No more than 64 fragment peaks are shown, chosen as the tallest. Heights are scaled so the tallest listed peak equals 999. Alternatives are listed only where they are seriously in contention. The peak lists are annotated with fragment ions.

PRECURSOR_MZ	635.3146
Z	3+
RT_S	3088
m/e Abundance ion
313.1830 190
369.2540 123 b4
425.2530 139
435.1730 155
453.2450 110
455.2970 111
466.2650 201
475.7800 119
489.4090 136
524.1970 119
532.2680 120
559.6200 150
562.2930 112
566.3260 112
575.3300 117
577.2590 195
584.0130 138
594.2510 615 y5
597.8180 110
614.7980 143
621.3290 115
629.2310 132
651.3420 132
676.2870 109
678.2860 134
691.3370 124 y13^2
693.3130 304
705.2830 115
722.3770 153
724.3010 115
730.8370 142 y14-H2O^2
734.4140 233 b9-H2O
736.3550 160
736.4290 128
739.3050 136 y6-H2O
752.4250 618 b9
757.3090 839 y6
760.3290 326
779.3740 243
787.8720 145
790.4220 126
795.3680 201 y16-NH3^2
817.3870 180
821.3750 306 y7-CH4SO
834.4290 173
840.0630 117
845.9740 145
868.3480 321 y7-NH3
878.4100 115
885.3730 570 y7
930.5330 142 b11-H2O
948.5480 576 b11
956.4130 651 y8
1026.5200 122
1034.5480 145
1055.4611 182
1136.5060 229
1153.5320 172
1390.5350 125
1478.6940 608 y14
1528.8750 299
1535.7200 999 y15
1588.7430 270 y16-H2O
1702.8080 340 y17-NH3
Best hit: IALAGPATGPVAQYGDM(+15.99)QK - 90%
Monoisotopic mass: 1902.9509 Da | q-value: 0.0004 | Precursor neutral mass: 1902.922 Da

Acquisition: Digestion enzyme: trypsin. The experiment used timsTOF Pro as its mass spectrometer.